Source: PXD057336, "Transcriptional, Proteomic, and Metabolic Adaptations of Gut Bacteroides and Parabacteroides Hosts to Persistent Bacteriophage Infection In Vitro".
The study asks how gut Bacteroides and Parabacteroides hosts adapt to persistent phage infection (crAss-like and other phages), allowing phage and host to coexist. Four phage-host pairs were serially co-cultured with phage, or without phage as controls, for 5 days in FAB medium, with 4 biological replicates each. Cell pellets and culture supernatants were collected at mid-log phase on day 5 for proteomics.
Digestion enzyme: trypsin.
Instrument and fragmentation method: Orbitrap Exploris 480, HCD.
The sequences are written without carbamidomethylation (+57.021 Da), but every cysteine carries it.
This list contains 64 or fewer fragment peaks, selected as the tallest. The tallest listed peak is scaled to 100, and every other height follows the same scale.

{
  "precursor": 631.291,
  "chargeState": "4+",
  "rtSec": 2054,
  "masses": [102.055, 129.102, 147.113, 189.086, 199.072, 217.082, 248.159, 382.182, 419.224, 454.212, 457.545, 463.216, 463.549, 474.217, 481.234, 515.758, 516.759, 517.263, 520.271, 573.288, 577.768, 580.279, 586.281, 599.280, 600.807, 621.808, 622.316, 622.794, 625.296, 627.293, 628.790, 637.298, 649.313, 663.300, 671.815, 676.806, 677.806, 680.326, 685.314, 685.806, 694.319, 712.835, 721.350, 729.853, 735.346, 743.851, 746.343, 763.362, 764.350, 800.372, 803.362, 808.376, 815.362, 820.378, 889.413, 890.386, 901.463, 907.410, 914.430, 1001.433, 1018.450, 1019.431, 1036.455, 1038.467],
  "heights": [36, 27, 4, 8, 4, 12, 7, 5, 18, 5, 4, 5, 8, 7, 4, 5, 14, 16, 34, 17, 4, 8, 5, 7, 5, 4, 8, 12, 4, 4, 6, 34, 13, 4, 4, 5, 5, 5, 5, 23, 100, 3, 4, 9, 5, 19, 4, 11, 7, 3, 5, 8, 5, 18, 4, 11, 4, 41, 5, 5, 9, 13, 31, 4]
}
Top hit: SEKEVKAEEENNVESGNETGNTK, 99%
Chemical formula: C100H164N30O46; Backbone bonds with an ion: 17 of 22; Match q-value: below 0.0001; Neutral mass: 2521.135 Da
Annotated peaks: 147.11 = y1 +K, 248.16 = y2 +T, 419.22 = y4 +GN, 520.27 = y5 +T, 649.31 = y6 +E, 763.36 = y7 +N, 382.18 = y7^2, 820.38 = y8 +G, 907.41 = y9 +S, 454.21 = y9^2, 1036.46 = y10 +E, 217.08 = b2 +SE, 474.22 = b4 +KE, 573.29 = b5 +V, 901.46 = b8 +KAE, 515.76 = b9^2 +E, 580.28 = b10^2 +E, 637.30 = b11^2 +N, 694.32 = b12^2 +N, 463.22 = b12^3, 743.85 = b13^2 +V, 808.38 = b14^2 +E, 129.10 = y1-18, 890.39 = y9-17, 1018.45 = y10-18, 1019.43 = y10-17, 199.07 = b2-18, 628.79 = b11-17^2, 685.31 = b12-18^2, 685.81 = b12-17^2, 735.35 = b13-17^2, 189.09 = a2, 102.06 = imm. E, 463.55 = b12^3 13C